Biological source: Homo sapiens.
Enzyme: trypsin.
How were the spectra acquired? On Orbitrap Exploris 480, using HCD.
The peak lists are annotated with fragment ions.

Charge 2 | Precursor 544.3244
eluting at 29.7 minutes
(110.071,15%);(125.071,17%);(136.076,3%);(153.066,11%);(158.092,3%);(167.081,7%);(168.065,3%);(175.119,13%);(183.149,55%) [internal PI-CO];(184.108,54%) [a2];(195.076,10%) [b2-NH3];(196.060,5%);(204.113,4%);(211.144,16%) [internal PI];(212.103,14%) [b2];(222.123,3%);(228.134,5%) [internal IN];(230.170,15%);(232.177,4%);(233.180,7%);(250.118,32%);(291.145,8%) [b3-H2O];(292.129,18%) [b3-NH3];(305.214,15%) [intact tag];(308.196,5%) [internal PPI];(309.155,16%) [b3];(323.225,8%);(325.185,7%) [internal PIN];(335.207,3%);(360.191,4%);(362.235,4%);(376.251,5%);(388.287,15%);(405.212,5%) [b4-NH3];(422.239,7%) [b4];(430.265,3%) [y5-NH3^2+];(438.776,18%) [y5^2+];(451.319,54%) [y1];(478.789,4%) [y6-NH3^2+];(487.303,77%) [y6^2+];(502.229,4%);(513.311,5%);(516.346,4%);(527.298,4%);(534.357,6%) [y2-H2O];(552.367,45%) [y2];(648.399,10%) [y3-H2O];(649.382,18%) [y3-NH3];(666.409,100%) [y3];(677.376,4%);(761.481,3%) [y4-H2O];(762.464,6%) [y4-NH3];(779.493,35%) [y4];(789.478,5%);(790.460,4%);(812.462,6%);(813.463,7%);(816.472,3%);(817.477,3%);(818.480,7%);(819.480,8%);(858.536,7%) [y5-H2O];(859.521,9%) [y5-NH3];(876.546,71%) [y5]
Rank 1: NPPINTK(+304.21)
Confidence: 99%
Could also be: none close
Molecular formula: C42[13C]7H83N11[15N]2O14
Theoretical neutral mass: 1086.6358 Da
Precursor error: -1.4 ppm
Share of listed intensity explained: 74%
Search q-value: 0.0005
Taxon: Homo sapiens